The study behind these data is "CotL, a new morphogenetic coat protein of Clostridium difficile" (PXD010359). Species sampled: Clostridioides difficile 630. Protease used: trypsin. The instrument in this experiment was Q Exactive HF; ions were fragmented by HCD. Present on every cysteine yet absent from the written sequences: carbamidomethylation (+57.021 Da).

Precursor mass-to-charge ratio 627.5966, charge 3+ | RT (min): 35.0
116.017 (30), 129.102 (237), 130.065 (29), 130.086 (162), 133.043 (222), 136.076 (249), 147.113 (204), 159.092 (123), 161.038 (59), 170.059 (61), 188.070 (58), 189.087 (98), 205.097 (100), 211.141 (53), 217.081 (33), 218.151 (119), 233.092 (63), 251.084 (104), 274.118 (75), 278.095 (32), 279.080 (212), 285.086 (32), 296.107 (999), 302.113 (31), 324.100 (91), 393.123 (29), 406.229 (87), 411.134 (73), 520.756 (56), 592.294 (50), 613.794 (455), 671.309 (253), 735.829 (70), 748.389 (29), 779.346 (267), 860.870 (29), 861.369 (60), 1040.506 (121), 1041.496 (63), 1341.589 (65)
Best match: CYSEDWYERGESTAK
Probability: 0.99
Mods: only the fixed ones
Elemental formula: C80H113N21O30S
Theoretical neutral mass: 1879.7683 Da
Mass error: -0.2 ppm
Bond coverage: 11 of 14
Organism: Clostridioides difficile
Neutral mass: 1879.768 Da
Residues whose order the peaks leave open: Y7-E8, G10-E11, S12-T13
Annotated peaks:
116.017 30 ?
129.102 237 y1-H2O+
130.065 29 ?
130.086 162 y1-NH3+
133.043 222 a1+
136.076 249 imm. Y
147.113 204 y1+
159.092 123 imm. W
161.038 59 ?
170.059 61 ?
188.070 58 ?
189.087 98 internal ST
205.097 100 ?
211.141 53 ?
217.081 33 internal SE
218.151 119 y2+
233.092 63 ?
251.084 104 ?
274.118 75 internal DW-CO
278.095 32 ?
279.080 212 ?
285.086 32 ?
296.107 999 a2+
302.113 31 internal DW
324.100 91 b2+
393.123 29 b3-H2O+
406.229 87 y4+
411.134 73 b3+
520.756 56 y9++
592.294 50 y6+
613.794 455 y10++
671.309 253 y11++
735.829 70 y12++
748.389 29 y7+
779.346 267 y13++
860.870 29 y14++
861.369 60 y14++ isotope
1040.506 121 y9+
1041.496 63 ?
1341.589 65 ?